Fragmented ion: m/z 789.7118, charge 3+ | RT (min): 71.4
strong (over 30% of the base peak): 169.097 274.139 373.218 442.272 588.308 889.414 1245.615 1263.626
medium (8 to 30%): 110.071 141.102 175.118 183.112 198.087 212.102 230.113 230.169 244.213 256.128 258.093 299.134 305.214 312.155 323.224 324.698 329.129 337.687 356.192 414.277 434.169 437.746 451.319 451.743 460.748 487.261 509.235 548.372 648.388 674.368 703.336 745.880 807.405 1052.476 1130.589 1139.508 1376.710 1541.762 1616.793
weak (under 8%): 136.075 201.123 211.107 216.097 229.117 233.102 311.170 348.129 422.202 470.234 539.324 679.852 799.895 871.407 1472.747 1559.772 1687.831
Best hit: [TMTpro]-HPH[Oxidation]DIIDDINSGAVEC[Carbamidomethyl]PAS
Reliability: 0.65
Other contenders: [TMTpro]-HP[Oxidation]HDIIDDINSGAVEC[Carbamidomethyl]PAS (prob. 0.10)
Neutral mass: 2366.114 Da
Peak annotations, taking the likeliest candidate: 442.27 is b_1, 1263.63 is b_8, 1245.62 is b_8-H2O, 274.14 is y_3, 169.10 is int(PA), 141.10 is int(PA-CO), 414.28 is a_1, 807.41 is b_4, 1376.71 is b_9, 329.13 is int(C[Carbamidomethyl]PA), 1616.79 is b_12-H2O, 305.21 is intact tag, 337.69 is b_3-H2O²⁺, 460.75 is b_5²⁺, 451.74 is b_5-H2O²⁺, 1130.59 is b_7-H2O, 198.09 is int(SGA-H2O), 434.17 is y_4, 256.13 is y_3-H2O, 110.07 is imm H, 674.37 is b_3-H2O, 745.88 is b_10²⁺, 258.09 is int(C[Carbamidomethyl]P), 201.12 is int(DI-CO), 679.85 is b_9-H2O²⁺, 1472.75 is b_10-H2O, 1559.77 is b_11-H2O, 229.12 is int(DI), 539.32 is b_2, 216.10 is int(SGA), 1687.83 is b_13-H2O

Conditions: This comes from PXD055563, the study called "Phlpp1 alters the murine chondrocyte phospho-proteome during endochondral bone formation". Taxon: Mus musculus. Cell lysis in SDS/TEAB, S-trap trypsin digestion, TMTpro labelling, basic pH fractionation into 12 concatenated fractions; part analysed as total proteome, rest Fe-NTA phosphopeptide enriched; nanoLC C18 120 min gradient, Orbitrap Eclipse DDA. Conditions of this sample: material: chondrocytes; extract: total protein (unenriched); fraction: 10. The protein sample was treated with trypsin for digestion.